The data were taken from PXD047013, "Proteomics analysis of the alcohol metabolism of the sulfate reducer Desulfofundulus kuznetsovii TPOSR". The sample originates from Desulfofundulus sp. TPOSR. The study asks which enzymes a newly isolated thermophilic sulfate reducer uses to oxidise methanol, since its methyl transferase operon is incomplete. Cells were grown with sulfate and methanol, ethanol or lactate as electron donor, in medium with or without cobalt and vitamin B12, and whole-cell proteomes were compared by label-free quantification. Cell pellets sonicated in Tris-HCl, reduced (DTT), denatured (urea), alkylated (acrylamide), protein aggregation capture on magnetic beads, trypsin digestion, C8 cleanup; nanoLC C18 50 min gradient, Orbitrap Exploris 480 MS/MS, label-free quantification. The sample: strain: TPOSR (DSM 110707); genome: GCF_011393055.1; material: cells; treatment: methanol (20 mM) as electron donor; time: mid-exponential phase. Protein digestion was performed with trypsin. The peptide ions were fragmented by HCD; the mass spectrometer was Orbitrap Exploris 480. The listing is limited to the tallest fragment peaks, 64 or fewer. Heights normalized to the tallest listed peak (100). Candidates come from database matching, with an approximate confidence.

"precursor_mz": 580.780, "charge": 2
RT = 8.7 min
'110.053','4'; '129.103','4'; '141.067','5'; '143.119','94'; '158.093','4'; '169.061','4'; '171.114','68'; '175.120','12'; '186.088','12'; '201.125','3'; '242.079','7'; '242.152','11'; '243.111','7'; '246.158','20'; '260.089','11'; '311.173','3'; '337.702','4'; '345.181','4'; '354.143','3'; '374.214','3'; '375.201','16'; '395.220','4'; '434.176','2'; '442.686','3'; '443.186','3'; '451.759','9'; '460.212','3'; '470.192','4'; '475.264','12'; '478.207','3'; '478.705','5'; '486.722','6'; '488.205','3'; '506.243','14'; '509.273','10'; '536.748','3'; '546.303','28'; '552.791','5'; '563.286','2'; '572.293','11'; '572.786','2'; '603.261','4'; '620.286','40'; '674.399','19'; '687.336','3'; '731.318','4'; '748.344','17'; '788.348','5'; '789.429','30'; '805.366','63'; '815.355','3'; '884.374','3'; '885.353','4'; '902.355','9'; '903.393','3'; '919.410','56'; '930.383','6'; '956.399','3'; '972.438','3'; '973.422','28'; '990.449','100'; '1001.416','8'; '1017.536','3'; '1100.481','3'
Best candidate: AVANGQNMEAR [secure, 99%]
Mods: none
Elemental formula: C45H77N17O17S
Theoretical neutral mass: 1159.5404 Da
Share of listed intensity explained: 69%
Bonds covered: 9 of 10
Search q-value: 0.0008
Source protein: Iron-containing alcohol dehydrogenase (GFC01_00315, A0A6N7IMC2)
Residues: 234-244
Measured neutral mass: 1159.545 Da
Assignments: 143.12 -> a2, 158.09 -> y1-NH3, 171.11 -> b2, 175.12 -> y1, 186.09 -> internal AN, 242.15 -> b3, 243.11 -> internal QN, 246.16 -> y2, 375.20 -> y3, 460.21 -> y8(2+), 486.72 -> y9-H2O(2+), 506.24 -> y4, 536.75 -> y10-NH3(2+), 603.26 -> y5-NH3, 620.29 -> y5, 731.32 -> y6-NH3, 748.34 -> y6, 805.37 -> y7, 919.41 -> y8, 972.44 -> y9-H2O, 973.42 -> y9-NH3, 990.45 -> y9